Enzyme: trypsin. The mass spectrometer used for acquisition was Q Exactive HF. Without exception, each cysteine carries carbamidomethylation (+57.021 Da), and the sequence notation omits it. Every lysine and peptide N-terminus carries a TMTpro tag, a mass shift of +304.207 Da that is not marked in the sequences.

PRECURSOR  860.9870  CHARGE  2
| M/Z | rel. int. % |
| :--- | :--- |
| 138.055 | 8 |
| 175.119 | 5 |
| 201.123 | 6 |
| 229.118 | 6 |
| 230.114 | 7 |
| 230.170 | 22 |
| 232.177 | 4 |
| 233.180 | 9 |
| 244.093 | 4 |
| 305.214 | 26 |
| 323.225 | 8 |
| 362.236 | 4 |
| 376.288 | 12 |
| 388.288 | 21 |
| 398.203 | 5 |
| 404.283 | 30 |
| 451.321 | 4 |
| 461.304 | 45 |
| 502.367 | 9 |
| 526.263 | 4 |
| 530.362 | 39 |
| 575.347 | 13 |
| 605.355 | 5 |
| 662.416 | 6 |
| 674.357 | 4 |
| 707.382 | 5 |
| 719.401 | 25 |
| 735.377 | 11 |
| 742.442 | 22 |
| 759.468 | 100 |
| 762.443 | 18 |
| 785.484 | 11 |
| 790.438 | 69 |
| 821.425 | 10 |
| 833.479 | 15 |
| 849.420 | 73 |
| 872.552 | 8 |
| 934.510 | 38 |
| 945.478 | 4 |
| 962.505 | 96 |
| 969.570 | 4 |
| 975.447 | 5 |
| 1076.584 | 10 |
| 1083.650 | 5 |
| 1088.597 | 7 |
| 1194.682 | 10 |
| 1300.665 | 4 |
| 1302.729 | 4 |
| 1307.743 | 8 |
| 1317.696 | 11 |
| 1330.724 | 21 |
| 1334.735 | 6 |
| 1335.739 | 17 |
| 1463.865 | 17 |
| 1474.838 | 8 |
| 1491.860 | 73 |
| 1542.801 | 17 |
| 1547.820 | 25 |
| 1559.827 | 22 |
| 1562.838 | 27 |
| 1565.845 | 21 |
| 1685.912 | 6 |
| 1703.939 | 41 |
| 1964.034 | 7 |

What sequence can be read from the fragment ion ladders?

The precursor's neutral mass is 1719.959 Da, given m/z 860.9870 and charge 2+.

For the y series, read from the C-terminus and start from water plus a proton (19.018):
y2 230.114: +211.096 = a gap, perhaps N + P
y3 662.416: +432.302 = K(+304.21)
y4 759.468: +97.052 = P
y5 872.552: +113.084 = L/I
y? 1317.696: +445.144 = a gap, not read here
From the last y ion up to MH+: 403.27 = V with the terminal +304.21

The b ions, taken from the N-terminus, build up from a proton (1.007):
b1 404.283: +403.276 = V with the terminal +304.21
b2 461.304: +57.021 = G
b3 575.347: +114.043 = N
b4 735.377: +160.030 = C(+57.02)
b5 849.420: +114.043 = N
b6 962.505: +113.085 = L/I
b8 1491.860: +529.355 = a gap, perhaps K(+304.21) + P
Interval from the last b ion to the full peptide (MH+ less H2O): 211.10 = a gap, perhaps N + P

These singly charged ions give only part of the sequence: VGNCNLPK<211.096>. Any L could be I.

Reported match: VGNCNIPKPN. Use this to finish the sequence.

211.096: PN, 211.096 by calculation
Whole peptide: calculated 1719.959 Da, measured 1719.959.

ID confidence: 0.99
Ions assigned: 230.114: y2, 305.214: intact tag, 376.288: a1, 404.283: b1, 461.304: b2, 502.367: PK-CO internal, 530.362: PK internal, 575.347: b3, 662.416: y3, 707.382: a4, 735.377: b4, 742.442: y4-NH3, 759.468: y4, 821.425: a5, 849.420: b5, 872.552: y5, 934.510: a6, 945.478: b6-NH3, 962.505: b6, 969.570: y6-NH3, 1300.665: y9-NH3, 1317.696: y9, 1463.865: a8, 1474.838: b8-NH3, 1491.860: b8